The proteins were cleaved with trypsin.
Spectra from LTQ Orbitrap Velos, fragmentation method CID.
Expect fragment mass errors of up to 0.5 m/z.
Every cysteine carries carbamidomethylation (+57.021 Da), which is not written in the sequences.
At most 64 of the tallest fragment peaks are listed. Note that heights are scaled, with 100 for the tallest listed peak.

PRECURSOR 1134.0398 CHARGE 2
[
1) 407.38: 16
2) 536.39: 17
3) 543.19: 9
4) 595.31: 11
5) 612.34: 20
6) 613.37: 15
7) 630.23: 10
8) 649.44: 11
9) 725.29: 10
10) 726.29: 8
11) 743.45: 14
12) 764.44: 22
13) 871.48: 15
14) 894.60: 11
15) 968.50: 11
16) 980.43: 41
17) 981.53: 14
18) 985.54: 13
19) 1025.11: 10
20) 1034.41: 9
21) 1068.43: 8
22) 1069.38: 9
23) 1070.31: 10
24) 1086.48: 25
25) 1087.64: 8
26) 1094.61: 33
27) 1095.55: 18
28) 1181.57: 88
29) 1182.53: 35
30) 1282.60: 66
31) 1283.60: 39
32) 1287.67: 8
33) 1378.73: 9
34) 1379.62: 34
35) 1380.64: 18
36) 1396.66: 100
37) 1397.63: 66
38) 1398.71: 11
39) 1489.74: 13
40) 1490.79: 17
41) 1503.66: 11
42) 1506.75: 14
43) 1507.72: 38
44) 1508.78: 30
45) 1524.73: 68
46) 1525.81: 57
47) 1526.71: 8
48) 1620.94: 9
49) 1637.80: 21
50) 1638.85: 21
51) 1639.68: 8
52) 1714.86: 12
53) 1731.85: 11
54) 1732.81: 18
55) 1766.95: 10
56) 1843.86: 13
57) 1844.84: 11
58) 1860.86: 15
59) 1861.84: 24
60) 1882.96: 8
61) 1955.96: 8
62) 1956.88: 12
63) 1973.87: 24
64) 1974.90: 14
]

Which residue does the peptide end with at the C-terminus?
Lysine (K).

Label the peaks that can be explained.
407.38: y3
536.39: y4
649.44: y5
764.44: y6
980.43: y8
1094.61: y9
1181.57: y10
1282.60: y11
1396.66: y12
1524.73: y13
1637.80: y14
1766.95: y15
630.23: b6
743.45: b7
871.48: b8
985.54: b9
1086.48: b10
1287.67: b12
1503.66: b14
1731.85: b16
1860.86: b17
1973.87: b18
1378.73: y12-H2O
1379.62: y12-NH3
1506.75: y13-H2O
1507.72: y13-NH3
1025.11: y18-H2O++
612.34: b6-H2O
725.29: b7-H2O
968.50: b9-NH3
1068.43: b10-H2O
1843.86: b17-NH3
1955.96: b18-H2O
1956.88: b18-NH3
981.53: y8 isotope
1087.64: b10 isotope
1095.55: y9 isotope
1182.53: y10 isotope
1283.60: y11 isotope
1380.64: y12-NH3 isotope
1397.63: y12 isotope
1508.78: y13-NH3 isotope
1525.81: y13 isotope
1638.85: y14 isotope
1844.84: b17-NH3 isotope
1974.90: b18 isotope

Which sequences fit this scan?
- SINADEIQNTSNSEDLEIFK - 99%

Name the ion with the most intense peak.
m/z 1396.66 represents y12, namely the last 12 residues (NTSNSEDLEIFK), charge 1+.

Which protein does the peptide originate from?
ABC transporter ATP binding protein (mhp611, Q5ZZU6, Mesomycoplasma hyopneumoniae), residues 902 to 921.

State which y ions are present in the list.
y3, y4, y5, y6, y8, y9, y10, y11, y12, y13, y14 and y15.

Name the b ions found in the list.
b6, b7, b8, b9, b10, b12, b14, b16, b17 and b18.